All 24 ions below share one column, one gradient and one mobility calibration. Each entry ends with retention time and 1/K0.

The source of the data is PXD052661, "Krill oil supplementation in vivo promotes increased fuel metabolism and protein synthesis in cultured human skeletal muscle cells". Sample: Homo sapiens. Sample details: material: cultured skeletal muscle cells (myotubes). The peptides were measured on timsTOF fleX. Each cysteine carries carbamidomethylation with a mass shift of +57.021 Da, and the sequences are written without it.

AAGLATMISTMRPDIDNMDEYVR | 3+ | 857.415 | 46.4 min | 0.886
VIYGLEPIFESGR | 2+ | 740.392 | 40.6 min | 0.919
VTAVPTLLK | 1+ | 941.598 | 26.1 min | 1.273
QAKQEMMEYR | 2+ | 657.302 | 9.0 min | 0.868
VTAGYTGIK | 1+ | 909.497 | 12.2 min | 1.259
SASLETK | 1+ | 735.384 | 7.7 min | 1.126
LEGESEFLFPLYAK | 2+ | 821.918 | 46.9 min | 0.960
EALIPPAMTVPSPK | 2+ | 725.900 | 34.5 min | 0.941
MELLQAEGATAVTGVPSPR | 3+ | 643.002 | 34.2 min | 0.884
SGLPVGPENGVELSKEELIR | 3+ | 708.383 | 32.7 min | 0.888
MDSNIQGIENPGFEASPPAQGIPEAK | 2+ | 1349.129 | 34.0 min | 1.214
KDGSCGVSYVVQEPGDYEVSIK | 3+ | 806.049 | 28.6 min | 0.863
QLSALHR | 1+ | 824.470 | 8.0 min | 1.208
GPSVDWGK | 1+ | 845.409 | 14.3 min | 1.219
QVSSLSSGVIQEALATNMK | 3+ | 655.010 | 39.1 min | 0.864
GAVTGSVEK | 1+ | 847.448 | 15.7 min | 1.192
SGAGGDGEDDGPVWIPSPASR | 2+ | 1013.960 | 31.3 min | 1.030
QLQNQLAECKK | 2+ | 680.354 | 8.6 min | 0.875
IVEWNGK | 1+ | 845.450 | 13.6 min | 1.218
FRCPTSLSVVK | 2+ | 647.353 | 19.3 min | 0.880
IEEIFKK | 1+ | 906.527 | 13.1 min | 1.263
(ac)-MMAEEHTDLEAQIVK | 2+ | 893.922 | 33.2 min | 1.033
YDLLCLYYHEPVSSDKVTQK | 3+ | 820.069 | 31.4 min | 0.898
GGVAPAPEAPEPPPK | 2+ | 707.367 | 16.5 min | 0.880